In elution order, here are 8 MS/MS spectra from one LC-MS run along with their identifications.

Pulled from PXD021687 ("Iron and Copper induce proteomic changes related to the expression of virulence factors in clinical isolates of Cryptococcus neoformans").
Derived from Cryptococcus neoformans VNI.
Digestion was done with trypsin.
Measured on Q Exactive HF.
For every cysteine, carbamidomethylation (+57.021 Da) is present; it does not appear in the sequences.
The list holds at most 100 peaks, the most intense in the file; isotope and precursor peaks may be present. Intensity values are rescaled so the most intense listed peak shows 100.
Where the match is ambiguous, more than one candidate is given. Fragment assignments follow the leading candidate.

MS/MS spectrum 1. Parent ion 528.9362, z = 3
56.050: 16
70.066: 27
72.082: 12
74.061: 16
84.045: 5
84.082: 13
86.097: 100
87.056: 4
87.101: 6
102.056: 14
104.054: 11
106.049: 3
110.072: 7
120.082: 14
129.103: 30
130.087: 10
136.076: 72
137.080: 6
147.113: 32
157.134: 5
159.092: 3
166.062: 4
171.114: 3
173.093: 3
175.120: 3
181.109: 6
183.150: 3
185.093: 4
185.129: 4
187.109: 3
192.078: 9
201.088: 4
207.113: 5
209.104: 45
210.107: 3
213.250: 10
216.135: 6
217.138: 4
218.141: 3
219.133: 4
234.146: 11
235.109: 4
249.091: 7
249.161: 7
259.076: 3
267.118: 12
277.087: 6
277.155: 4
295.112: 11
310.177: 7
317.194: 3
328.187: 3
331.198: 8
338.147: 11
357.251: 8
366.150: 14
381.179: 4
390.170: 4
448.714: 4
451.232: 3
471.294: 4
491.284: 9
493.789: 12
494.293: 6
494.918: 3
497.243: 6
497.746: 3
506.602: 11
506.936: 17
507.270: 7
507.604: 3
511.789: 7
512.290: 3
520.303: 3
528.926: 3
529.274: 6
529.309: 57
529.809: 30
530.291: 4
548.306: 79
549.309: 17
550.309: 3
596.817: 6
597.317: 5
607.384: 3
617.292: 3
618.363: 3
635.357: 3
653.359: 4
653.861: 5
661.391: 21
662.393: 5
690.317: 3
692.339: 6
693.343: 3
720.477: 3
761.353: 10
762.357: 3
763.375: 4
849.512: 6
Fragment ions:
147.113,y(1) +K
74.061,y(1)^2+
234.146,y(2) +S
491.284,y(5) +GTV
548.306,y(6) +G
661.391,y(7) +L
331.198,y(7)^2+
690.317,b(6)
761.353,b(7) +A
381.179,b(7)^2+
129.103,y(1)-H2O
130.087,y(1)-NH3
216.135,y(2)-H2O
171.114,int. LG
173.093,int. TA
187.109,int. VS
201.088,int. AE
207.113,int. AY-CO
235.109,int. AY
249.161,int. YL-CO
277.155,int. YL
72.082,imm V
84.045,imm E-H2O
84.082,imm K-NH3
86.097,imm L/I
102.056,imm E
104.054,imm M
136.076,imm Y
87.101,imm L/I isotope
137.080,imm Y isotope
549.309,y(6) isotope
550.309,y(6) 2nd isotope
662.393,y(7) isotope
762.357,b(7) isotope
Interpretation: MKETAEAYLGGTVSK, 99%

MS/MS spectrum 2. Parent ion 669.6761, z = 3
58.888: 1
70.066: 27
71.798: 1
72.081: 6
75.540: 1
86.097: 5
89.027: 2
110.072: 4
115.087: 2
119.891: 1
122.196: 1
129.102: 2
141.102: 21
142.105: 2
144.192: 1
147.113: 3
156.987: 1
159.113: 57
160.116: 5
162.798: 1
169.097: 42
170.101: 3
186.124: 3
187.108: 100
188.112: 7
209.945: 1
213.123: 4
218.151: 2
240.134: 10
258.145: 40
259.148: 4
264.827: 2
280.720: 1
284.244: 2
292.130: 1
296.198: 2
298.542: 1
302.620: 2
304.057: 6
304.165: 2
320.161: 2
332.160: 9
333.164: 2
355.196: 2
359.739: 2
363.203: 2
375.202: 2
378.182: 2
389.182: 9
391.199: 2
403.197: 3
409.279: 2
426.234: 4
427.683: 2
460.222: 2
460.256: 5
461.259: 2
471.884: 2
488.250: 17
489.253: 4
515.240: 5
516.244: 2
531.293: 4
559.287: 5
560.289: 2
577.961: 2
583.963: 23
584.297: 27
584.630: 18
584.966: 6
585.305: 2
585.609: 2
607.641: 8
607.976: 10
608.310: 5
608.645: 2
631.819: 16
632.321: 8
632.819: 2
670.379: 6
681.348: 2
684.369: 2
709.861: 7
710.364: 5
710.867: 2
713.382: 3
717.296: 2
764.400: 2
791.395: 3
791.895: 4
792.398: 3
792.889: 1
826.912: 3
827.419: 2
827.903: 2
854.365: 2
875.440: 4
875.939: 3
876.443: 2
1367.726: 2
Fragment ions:
147.113,y(1) +K
218.151,y(2) +A
378.182,y(3) +C
515.240,y(4) +H
717.296,y(6) +SD
854.365,y(7) +H
427.683,y(7)^2+
631.819,y(11)^2+
681.348,y(12)^2+ +V
709.861,y(13)^2+ +G
791.395,y(14)^2+ +Y
826.912,y(15)^2+ +A
875.440,y(16)^2+ +P
583.963,y(16)^3+
607.641,y(17)^3+ +A
187.108,b(2) +SV
258.145,b(3) +A
355.196,b(4) +P
426.234,b(5) +A
129.102,y(1)-H2O
169.097,b(2)-H2O
240.134,b(3)-H2O
159.113,a(2)
292.130,int. AYG
296.198,int. VPV
320.161,int. YGV
332.160,int. PAY
389.182,int. PAYG
391.199,int. AYGV
403.197,int. APAY
409.279,int. PVVL
488.250,int. PAYGV
585.305,int. PAYGVP
70.066,imm P
72.081,imm V
86.097,imm L/I
110.072,imm H
160.116,a(2) isotope
170.101,b(2)-H2O isotope
188.112,b(2) isotope
259.148,b(3) isotope
333.164,int. PAY isotope
489.253,int. PAYGV isotope
516.244,y(4) isotope
584.297,y(16)^3+ isotope
584.630,y(16)^3+ 2nd isotope
584.966,y(16)^3+ 3rd isotope
607.976,y(17)^3+ isotope
608.310,y(17)^3+ 2nd isotope
608.645,y(17)^3+ 3rd isotope
632.321,y(11)^2+ isotope
632.819,y(11)^2+ 2nd isotope
710.364,y(13)^2+ isotope
710.867,y(13)^2+ 2nd isotope
791.895,y(14)^2+ isotope
792.398,y(14)^2+ 2nd isotope
827.419,y(15)^2+ isotope
875.939,y(16)^2+ isotope
876.443,y(16)^2+ 2nd isotope
Interpretation: SVAPAYGVPVVLHSDHCAK, 99%

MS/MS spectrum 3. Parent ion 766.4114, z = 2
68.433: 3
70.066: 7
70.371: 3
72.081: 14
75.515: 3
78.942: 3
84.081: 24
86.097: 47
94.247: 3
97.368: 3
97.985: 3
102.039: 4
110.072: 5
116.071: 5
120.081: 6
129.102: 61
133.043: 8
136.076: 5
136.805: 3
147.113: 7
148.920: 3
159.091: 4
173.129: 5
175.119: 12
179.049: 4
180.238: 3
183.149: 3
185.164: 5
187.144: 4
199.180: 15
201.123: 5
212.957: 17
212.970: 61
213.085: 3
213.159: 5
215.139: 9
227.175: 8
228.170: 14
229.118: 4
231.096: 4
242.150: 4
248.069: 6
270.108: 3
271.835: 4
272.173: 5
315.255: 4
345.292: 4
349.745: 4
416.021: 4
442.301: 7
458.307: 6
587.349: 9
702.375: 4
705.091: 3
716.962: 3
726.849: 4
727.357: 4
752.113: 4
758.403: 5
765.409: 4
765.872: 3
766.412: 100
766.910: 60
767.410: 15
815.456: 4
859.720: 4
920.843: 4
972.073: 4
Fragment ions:
175.119,y(1) +R
458.307,y(4) +AVI
587.349,y(5) +E
702.375,y(6) +D
815.456,y(7) +I
228.170,b(2) +KV
442.301,b(4) +TL
766.412,parent^2+
72.081,imm V
84.081,imm K-NH3
86.097,imm L/I
133.043,imm C(cam)
766.910,parent^2+ isotope
767.410,parent^2+ 2nd isotope
Interpretation: KVTLCDIDEAVIR, 99%

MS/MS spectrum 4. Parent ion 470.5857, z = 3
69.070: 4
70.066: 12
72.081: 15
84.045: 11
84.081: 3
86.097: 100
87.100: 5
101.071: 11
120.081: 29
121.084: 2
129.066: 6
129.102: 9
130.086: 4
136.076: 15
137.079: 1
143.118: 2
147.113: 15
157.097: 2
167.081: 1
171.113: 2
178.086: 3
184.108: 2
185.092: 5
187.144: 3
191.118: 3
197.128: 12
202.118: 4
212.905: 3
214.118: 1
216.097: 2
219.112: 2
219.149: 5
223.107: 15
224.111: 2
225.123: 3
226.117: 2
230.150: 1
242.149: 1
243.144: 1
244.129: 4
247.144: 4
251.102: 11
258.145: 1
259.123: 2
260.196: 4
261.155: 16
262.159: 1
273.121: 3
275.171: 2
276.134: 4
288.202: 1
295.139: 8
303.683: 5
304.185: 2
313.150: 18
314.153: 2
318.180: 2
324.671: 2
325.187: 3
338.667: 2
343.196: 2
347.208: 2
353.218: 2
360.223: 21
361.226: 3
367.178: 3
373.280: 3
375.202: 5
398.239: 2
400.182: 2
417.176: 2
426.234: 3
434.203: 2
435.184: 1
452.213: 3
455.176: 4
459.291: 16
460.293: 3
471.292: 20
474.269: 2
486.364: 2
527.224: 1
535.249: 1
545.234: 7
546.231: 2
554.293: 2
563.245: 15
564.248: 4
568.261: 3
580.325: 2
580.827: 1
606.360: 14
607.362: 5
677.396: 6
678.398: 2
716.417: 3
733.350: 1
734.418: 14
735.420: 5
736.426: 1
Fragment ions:
147.113,y(1) +K
261.155,y(2) +N
360.223,y(3) +V
459.291,y(4) +V
230.150,y(4)^2+
606.360,y(5) +F
303.683,y(5)^2+
677.396,y(6) +A
734.418,y(7) +G
580.325,y(11)^2+
251.102,b(2) +YS
435.184,b(4) +PS
563.245,b(5) +Q
733.350,b(7) +IG
129.102,y(1)-H2O
130.086,y(1)-NH3
243.144,y(2)-H2O
244.129,y(2)-NH3
343.196,y(3)-NH3
417.176,b(4)-H2O
545.234,b(5)-H2O
223.107,a(2)
535.249,a(5)
129.066,int. GA
143.118,int. IG-CO
157.097,int. SP-CO
167.081,int. SP-H2O
171.113,int. IG
185.092,int. SP
191.118,int. AF-CO
214.118,int. VN
216.097,int. SQ
219.112,int. AF
219.149,int. FV-CO
242.149,int. QI
247.144,int. FV
276.134,int. GAF
295.139,int. PSQ-H2O
313.150,int. PSQ
318.180,int. AFV
375.202,int. GAFV
400.182,int. SPSQ
426.234,int. PSQI
554.293,int. PSQIGA
70.066,imm P
72.081,imm V
84.045,imm Q-NH3
84.081,imm K-NH3
86.097,imm L/I
101.071,imm Q
120.081,imm F
136.076,imm Y
87.100,imm L/I isotope
121.084,imm F isotope
137.079,imm Y isotope
224.111,a(2) isotope
262.159,y(2) isotope
304.185,y(5)^2+ isotope
314.153,int. PSQ isotope
361.226,y(3) isotope
460.293,y(4) isotope
564.248,b(5) isotope
580.827,y(11)^2+ isotope
607.362,y(5) isotope
678.398,y(6) isotope
735.420,y(7) isotope
736.426,y(7) 2nd isotope
Interpretation: YSPSQIGAFVVNK, 99%

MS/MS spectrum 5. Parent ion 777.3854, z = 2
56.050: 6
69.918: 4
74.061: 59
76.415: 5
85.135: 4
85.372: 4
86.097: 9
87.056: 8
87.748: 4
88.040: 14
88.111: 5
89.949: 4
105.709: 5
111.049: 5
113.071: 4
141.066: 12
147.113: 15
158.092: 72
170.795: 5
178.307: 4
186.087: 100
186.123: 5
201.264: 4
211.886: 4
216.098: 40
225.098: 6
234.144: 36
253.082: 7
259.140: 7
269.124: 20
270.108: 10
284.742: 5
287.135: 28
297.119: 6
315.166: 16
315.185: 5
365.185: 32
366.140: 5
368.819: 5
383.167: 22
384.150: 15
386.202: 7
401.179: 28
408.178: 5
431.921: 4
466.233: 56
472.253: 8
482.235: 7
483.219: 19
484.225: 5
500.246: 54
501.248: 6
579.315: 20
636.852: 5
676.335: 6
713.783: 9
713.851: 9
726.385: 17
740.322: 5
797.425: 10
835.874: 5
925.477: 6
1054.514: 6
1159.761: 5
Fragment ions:
147.113,y(1) +K
234.144,y(2) +S
365.185,y(3) +M
466.233,y(4) +T
579.315,y(5) +L
726.385,y(6) +F
797.425,y(7) +A
925.477,y(8) +Q
1054.514,y(9) +E
186.087,b(2) +NA
287.135,b(3) +T
401.179,b(4) +N
500.246,b(5) +V
676.335,y(12)-NH3^2+
269.124,b(3)-H2O
270.108,b(3)-NH3
383.167,b(4)-H2O
384.150,b(4)-NH3
482.235,b(5)-H2O
483.219,b(5)-NH3
740.322,b(7)-NH3
87.056,a(1)
158.092,a(2)
259.140,a(3)
472.253,a(5)
216.098,int. TN
315.166,int. TNV
386.202,int. ATNV
74.061,imm T
86.097,imm L/I
484.225,b(5)-NH3 isotope
501.248,b(5) isotope
Interpretation: NATNVEQAFLTMSK, 99%

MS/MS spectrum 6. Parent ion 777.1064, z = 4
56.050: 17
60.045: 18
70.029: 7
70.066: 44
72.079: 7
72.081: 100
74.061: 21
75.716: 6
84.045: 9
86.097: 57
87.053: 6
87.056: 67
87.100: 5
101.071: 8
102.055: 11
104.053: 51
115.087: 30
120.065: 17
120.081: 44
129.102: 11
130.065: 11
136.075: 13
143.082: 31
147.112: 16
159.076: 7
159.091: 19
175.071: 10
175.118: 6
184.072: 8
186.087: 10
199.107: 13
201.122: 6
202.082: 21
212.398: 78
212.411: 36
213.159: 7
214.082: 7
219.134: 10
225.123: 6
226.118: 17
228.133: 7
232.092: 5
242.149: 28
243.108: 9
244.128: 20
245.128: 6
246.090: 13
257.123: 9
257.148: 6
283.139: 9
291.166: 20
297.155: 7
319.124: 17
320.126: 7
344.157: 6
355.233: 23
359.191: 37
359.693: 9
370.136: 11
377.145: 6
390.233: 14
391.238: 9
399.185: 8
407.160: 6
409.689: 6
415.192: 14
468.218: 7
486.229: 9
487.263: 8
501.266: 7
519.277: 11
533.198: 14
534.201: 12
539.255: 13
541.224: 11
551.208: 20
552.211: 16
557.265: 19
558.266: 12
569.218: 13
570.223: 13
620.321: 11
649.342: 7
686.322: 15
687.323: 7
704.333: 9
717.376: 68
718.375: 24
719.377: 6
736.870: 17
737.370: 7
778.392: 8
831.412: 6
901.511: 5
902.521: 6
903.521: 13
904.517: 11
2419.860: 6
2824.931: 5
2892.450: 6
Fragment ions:
147.112,y(1) +K
74.061,y(1)^2+
291.166,y(3) +GS
390.233,y(4) +V
519.277,y(5) +E
620.321,y(6) +T
717.376,y(7) +P
359.191,y(7)^2+
831.412,y(8) +N
143.082,b(2) +AA
244.128,b(3) +T
486.229,b(6) +GGQ
557.265,b(7) +A
704.333,b(8) +F
129.102,y(1)-H2O
501.266,y(5)-H2O
226.118,b(3)-H2O
283.139,b(4)-H2O
468.218,b(6)-H2O
539.255,b(7)-H2O
686.322,b(8)-H2O
115.087,a(2)
159.076,int. TG
184.072,int. NS-H2O
186.087,int. GQ
199.107,int. PT
202.082,int. NS
243.108,int. GGQ
245.128,int. FP
246.090,int. MN
257.123,int. GQA
297.155,int. PQA
344.157,int. TGGQ
60.045,imm S
70.066,imm P
72.081,imm V
84.045,imm E-H2O
87.056,imm N
101.071,imm Q
102.055,imm E
104.053,imm M
120.081,imm F
159.091,imm W
359.693,y(7)^2+ isotope
558.266,b(7) isotope
687.323,b(8)-H2O isotope
718.375,y(7) isotope
719.377,y(7) 2nd isotope
Interpretation: AATGGQAFPQAVFDHWEEMNSNPTEVGSK, 90%

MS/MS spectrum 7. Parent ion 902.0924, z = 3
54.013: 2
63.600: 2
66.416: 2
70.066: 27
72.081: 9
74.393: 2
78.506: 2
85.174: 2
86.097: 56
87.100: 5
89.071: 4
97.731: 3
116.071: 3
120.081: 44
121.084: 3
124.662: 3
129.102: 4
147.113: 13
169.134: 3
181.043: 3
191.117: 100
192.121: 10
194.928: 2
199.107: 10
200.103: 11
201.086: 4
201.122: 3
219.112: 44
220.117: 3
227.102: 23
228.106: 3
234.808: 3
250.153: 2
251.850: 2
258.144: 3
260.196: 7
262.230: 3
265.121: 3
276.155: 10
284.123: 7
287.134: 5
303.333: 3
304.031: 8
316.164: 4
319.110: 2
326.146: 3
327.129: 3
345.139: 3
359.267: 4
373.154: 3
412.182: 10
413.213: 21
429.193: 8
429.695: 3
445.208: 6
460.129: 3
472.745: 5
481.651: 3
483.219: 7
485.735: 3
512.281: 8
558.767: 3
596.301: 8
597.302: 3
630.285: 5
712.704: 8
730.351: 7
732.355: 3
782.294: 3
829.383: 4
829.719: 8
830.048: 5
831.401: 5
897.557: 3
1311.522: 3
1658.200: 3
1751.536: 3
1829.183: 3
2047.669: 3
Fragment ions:
147.113,y(1) +K
276.155,y(2) +E
413.213,y(3) +H
512.281,y(4) +V
730.351,y(6) +SM
831.401,y(7) +T
472.745,y(8)^2+ +L
558.767,y(10)^2+ +GD
829.383,y(23)^3+
219.112,b(2) +AF
316.164,b(3) +P
445.208,b(4) +E
630.285,b(6) +GQ
129.102,y(1)-H2O
258.144,y(2)-H2O
191.117,a(2)
199.107,int. PE-CO
200.103,int. QA
227.102,int. PE
284.123,int. PEG
412.182,int. PEGQ
483.219,int. PEGQA
596.301,int. PEGQAL
70.066,imm P
72.081,imm V
86.097,imm L/I
120.081,imm F
87.100,imm L/I isotope
121.084,imm F isotope
192.121,a(2) isotope
220.117,b(2) isotope
228.106,int. PE isotope
597.302,int. PEGQAL isotope
829.719,y(23)^3+ isotope
830.048,y(23)^3+ 2nd isotope
Interpretation: AFPEGQALNM[+15.9949]ILDDGGDLTSMVHEK, 99%

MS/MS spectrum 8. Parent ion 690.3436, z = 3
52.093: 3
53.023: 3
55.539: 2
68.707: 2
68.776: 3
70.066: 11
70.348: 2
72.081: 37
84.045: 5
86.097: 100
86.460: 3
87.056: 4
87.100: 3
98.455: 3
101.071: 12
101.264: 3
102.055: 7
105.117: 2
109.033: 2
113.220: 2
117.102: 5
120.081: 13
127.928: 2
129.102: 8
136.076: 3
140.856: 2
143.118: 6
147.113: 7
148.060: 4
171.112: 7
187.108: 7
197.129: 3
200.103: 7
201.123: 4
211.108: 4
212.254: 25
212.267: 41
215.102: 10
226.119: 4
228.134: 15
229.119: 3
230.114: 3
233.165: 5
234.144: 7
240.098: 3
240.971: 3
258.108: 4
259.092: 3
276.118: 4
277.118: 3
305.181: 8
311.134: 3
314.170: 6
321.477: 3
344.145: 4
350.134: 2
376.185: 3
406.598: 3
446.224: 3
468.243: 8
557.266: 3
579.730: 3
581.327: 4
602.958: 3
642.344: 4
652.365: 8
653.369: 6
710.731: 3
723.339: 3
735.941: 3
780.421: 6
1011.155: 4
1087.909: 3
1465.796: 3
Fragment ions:
147.113,y(1) +K
234.144,y(2) +S
305.181,y(3) +A
468.243,y(4) +Y
581.327,y(5) +L
652.365,y(6) +A
780.421,y(7) +Q
557.266,b(5)
129.102,y(1)-H2O
344.145,int. IDD
376.185,int. FID
84.045,imm E-H2O
86.097,imm L/I
101.071,imm Q
102.055,imm E
120.081,imm F
136.076,imm Y
87.100,imm L/I isotope
653.369,y(6) isotope
Interpretation: GDKQQFIDDLEQALYASK, 90%